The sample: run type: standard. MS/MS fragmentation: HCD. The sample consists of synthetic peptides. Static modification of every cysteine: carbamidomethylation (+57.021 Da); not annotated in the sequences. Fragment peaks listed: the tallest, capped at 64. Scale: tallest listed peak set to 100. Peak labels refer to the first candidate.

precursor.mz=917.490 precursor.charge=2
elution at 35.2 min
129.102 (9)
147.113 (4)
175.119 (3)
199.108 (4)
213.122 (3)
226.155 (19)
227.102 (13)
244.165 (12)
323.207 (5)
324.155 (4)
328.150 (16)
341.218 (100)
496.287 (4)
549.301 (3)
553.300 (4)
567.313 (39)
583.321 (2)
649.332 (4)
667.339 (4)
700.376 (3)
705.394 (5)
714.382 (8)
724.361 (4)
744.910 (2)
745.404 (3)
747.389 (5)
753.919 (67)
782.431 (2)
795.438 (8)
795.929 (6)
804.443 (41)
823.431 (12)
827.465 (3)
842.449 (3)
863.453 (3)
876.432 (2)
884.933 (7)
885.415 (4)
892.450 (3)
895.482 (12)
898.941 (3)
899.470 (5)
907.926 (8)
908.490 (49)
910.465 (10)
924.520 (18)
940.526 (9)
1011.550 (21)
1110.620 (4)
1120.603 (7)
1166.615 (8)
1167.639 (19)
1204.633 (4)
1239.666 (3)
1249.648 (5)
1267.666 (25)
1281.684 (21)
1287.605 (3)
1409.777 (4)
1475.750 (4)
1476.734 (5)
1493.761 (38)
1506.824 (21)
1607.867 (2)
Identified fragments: 147.113 y1 +K, 244.165 y2 +P, 341.218 y3 +P, 567.313 y5 +PE, 714.382 y6 +F, 827.465 y7 +L, 924.520 y8 +P, 1011.550 y9 +S, 1110.620 y10 +V, 1167.639 y11 +G, 1281.684 y12 +N, 1409.777 y13 +K, 705.394 y13(2+), 1506.824 y14 +P, 753.919 y14(2+), 1607.867 y15 +T, 804.443 y15(2+), 227.102 b2 +PE, 328.150 b3 +T, 553.300 b5 +PK, 667.339 b6 +N, 724.361 b7 +G, 823.431 b8 +V, 910.465 b9 +S, 1120.603 b11 +PL, 1267.666 b12 +F, 1493.761 b14 +PE, 747.389 b14(2+), 129.102 y1-H2O, 226.155 y2-H2O, 323.207 y3-H2O, 549.301 y5-H2O, 744.910 y14-H2O(2+), 745.404 y14-NH3(2+), 795.438 y15-H2O(2+), 795.929 y15-NH3(2+), 649.332 b6-H2O, 892.450 b9-H2O, 1249.648 b12-H2O, 1475.750 b14-H2O, 1476.734 b14-NH3, 199.108 a2, 1239.666 a12, 908.490 p-H2O(2+), 324.155 PEP internal, 496.287 PKNGV internal, 583.321 PKNGVS internal
First choice: PETPKNGVSPLFPEPPK (prob. 99%)
Elemental formula: C85H132N20O25 | Theoretical neutral mass: 1832.9672 Da | Backbone bonds with an ion: 14 of 16 | Order not fixed by the main ion series: P1-E2, P13-E14